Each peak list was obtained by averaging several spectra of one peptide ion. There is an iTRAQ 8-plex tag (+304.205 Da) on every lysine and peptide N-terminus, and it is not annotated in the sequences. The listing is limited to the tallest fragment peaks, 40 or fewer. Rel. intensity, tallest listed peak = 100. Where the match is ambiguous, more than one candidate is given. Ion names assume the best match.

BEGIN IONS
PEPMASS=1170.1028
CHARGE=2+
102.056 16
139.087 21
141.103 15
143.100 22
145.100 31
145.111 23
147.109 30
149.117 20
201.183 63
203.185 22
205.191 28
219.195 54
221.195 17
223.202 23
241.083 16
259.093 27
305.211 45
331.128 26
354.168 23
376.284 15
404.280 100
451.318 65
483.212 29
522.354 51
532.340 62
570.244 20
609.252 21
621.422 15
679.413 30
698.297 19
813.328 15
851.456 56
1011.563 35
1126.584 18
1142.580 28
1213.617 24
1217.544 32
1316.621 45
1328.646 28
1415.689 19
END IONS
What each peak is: 404.280 = b1 | 451.318 = y1 | 532.340 = b2 | 851.456 = b5 | 522.354 = y2 | 305.211 = whole tag | 1011.563 = y7 | 679.413 = b3 | 1328.646 = b9 | 1142.580 = b7 | 1213.617 = b8 | 1126.584 = y8 | 621.422 = y3 | 376.284 = a1
Peptide candidates:
1. VQFGDYQAN(+0.98)GMMAVAK (prob. 0.99)
Modifications: deamidation on N9; Molecular formula: C89[13C]14H163N25[15N]2O30S2; Monoisotopic mass: 2338.1911 Da; Cleavages seen: 10 of 15; Protein: Arginine--tRNA ligase (argS, P11875); Protein positions: 34-49; Organism: Escherichia coli

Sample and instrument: Taxonomy: Escherichia coli. Precursor fragmentation: HCD.